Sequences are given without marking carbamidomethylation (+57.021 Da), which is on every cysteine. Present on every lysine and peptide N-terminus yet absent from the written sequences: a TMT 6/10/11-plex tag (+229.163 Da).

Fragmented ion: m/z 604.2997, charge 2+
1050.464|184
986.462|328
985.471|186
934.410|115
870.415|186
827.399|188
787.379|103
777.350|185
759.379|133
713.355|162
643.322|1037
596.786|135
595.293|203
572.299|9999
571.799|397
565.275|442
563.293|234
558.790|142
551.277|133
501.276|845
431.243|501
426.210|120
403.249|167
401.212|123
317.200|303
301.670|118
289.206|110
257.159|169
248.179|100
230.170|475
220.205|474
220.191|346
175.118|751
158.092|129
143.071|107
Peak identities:
* 175.118 = y1
* 565.275 = y5
* 777.350 = y7
* 317.200 = b1
* 431.243 = b2
* 643.322 = b4
* 787.379 = b6
* 934.410 = b7
* 158.092 = y1-NH3
* 257.159 = y2-NH3
* 501.276 = y5-CH4SO
* 713.355 = y7-CH4SO
* 827.399 = y8-CH4SO
* 870.415 = b7-CH4SO
* 289.206 = a1
* 403.249 = a2
* 759.379 = a6
* 572.299 = precursor-CH4SO 2+
* 595.293 = precursor-H2O 2+
* 230.170 = whole tag
Proposed peptides:
- SNPDGSM(+15.99)VR - 99%
Formula: C45[13C]4H83N14[15N]O18S; Calculated mass: 1206.5866 Da; Precursor mass error: -1.4 ppm; Bonds covered: 6 of 8; Neutral mass: 1206.585 Da

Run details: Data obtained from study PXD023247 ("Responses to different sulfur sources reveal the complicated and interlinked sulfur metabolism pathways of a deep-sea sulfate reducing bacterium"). Derived from Oceanidesulfovibrio marinus. Conditions of this sample: run type: fraction series; strain: CS1; material: cells. The protease here was trypsin. For these measurements the instrument was Q Exactive Plus and fragmentation was done by HCD.